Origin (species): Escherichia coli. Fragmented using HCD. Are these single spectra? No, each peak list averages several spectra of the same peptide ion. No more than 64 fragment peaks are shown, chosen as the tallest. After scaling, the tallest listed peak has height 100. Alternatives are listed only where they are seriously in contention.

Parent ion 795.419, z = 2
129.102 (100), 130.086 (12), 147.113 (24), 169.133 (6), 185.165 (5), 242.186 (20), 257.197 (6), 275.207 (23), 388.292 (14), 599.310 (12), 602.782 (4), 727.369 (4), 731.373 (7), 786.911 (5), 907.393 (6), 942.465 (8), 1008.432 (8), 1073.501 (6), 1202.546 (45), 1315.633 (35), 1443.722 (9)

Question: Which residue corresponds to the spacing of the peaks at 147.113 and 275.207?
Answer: The interval measures 128.094 and matches lysine (K), residue mass 128.095.

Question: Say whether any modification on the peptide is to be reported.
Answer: Modifications to report: none.

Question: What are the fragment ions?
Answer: 129.102 -> y1-18 | 130.086 -> y1-17 | 147.113 -> y1 | 185.165 -> a2 | 242.186 -> LK internal | 257.197 -> y2-18 | 275.207 -> y2 | 388.292 -> y3 | 599.310 -> b5 | 727.369 -> b6 | 786.911 -> precursor-17(2+) | 942.465 -> b9 | 1073.501 -> b10 | 1202.546 -> b11 | 1315.633 -> b12 | 1443.722 -> b13

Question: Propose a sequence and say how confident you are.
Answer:
- VIDRDQAGSMELKK (very strong, 99%)

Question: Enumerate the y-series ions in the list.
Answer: y1, y2 and y3.

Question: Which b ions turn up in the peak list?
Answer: b5, b6, b9, b10, b11, b12 and b13.

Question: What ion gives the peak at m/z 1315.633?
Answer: The annotation at m/z 1315.633 is b12, which stands for the first 12 residues (VIDRDQAGSMEL), charge 1+.